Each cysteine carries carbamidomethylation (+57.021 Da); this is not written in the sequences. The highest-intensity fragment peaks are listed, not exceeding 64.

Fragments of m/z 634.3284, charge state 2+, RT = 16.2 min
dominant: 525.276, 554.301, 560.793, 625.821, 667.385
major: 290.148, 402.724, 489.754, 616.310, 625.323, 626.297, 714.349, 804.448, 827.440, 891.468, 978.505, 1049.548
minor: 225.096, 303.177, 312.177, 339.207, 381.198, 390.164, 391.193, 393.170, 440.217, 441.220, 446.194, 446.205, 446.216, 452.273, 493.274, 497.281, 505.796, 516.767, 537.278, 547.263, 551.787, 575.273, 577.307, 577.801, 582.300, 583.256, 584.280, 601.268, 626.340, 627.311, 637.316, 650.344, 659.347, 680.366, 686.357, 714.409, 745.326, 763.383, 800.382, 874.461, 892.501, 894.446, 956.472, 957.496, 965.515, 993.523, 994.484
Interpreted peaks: internal SH = 225.096, b3 = 290.148, y2 = 312.177, y6 2+ = 402.724, y3 = 441.220, b5-H2O = 446.205, y8 2+ = 489.754, internal HLLE = 493.274, y9-NH3 2+ = 516.767, y9 2+ = 525.276, y4-NH3 = 537.278, b10 2+ = 547.263, y10-H2O 2+ = 551.787, y4 = 554.301, y10 2+ = 560.793, b6-H2O = 583.256, b6 = 601.268, precursor-H2O 2+ = 625.323, precursor-NH3 2+ = 625.821, y5 = 667.385, a7 = 686.357, b7 = 714.349, y6 = 804.448, b8 = 827.440, y7-NH3 = 874.461, y7 = 891.468, b9 = 956.472, y8 = 978.505, y9 = 1049.548
Possible identities: {"FAASSHLLEHR": "secure, 99%"}
Calculated monoisotopic mass: 1266.6469 Da | Cleavages seen: 10 of 10 | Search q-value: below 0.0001

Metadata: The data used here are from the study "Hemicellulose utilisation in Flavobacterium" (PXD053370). organism=Flavobacterium sp. F52. Cleaved with trypsin. For these measurements the instrument was Orbitrap Fusion.